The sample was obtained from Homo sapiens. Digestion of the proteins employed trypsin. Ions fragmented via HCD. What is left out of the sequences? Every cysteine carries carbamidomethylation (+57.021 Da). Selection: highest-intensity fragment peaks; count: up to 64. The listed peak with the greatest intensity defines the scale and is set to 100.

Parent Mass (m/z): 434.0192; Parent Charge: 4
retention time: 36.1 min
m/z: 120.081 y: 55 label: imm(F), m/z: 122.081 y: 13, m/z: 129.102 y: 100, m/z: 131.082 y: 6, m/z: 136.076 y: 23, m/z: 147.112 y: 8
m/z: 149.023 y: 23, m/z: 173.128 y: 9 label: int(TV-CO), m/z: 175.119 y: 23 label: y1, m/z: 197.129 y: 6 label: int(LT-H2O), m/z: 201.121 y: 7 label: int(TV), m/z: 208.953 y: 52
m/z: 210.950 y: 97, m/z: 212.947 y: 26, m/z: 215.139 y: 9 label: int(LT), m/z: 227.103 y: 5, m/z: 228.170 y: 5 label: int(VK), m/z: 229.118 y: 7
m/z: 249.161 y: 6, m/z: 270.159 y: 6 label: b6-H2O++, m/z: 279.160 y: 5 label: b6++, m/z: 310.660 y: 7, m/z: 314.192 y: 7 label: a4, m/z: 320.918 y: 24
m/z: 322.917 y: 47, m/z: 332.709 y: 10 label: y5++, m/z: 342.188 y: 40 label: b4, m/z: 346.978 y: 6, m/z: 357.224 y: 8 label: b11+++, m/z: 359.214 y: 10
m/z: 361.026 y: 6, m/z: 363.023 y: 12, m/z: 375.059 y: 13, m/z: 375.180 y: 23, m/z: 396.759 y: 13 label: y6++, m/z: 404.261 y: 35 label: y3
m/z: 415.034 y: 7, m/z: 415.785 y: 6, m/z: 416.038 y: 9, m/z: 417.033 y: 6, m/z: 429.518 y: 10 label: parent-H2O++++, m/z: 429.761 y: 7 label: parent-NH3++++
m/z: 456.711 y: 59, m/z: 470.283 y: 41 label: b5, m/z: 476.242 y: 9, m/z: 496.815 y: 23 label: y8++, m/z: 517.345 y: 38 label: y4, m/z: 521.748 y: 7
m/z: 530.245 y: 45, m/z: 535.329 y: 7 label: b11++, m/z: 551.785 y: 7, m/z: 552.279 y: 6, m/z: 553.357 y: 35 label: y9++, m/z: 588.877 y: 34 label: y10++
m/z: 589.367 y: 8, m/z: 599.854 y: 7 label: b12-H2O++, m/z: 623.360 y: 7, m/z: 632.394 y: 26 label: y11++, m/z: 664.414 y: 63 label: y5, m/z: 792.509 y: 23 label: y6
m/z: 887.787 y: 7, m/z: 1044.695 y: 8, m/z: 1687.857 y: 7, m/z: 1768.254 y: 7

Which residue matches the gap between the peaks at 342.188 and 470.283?
The gap equals 128.095 and corresponds to lysine (K), which has a residue mass of 128.095.

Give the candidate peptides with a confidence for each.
{"RGAGKSALTVKFLTKR": "confident, 99%"}

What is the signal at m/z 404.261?
The ion y3 gives the peak at m/z 404.261; it corresponds to the last 3 residues (TKR), charge 1+.

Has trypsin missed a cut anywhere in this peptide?
Total missed: 4 (after R1, K5, K11 and K15).

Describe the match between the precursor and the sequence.
The computed m/z is 434.0191; the error is therefore +0.3 ppm.

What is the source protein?
Ras-like protein family member 12 (RASL12, Q9NYN1), residues 29 to 44.